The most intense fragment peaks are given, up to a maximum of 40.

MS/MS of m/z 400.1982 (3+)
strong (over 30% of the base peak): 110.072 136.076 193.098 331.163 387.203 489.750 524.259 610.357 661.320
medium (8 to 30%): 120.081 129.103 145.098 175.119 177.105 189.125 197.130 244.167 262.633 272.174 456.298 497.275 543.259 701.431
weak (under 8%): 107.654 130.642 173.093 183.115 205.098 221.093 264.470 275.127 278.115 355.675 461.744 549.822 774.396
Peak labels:
y1 175.119
y3 387.203
y4 524.259
y4²⁺ 262.633
y5 661.320
y5²⁺ 331.163
y6 774.396
y8²⁺ 489.750
b2 221.093
b3 278.115
a2 193.098
internal GF-CO 177.105
internal GF 205.098
internal HH 275.127
immonium H 110.072
immonium F 120.081
immonium Y 136.076
Likeliest peptide: GYGFIHHPDR
Assignment confidence: near certain, 99%
Chemical formula: C55H75N17O14; Precursor mass error: +4.0 ppm; Matched intensity: 62%; Bond coverage: 7 of 9

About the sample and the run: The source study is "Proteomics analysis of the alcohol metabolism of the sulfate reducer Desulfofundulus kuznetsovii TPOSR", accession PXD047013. Sample from Desulfofundulus sp. TPOSR. The study asks which enzymes a newly isolated thermophilic sulfate reducer uses to oxidise methanol, since its methyl transferase operon is incomplete. Cells were grown with sulfate and methanol, ethanol or lactate as electron donor, in medium with or without cobalt and vitamin B12, and whole-cell proteomes were compared by label-free quantification. Cleaved with trypsin. The peptide ions were fragmented by HCD; the mass spectrometer was Orbitrap Exploris 480.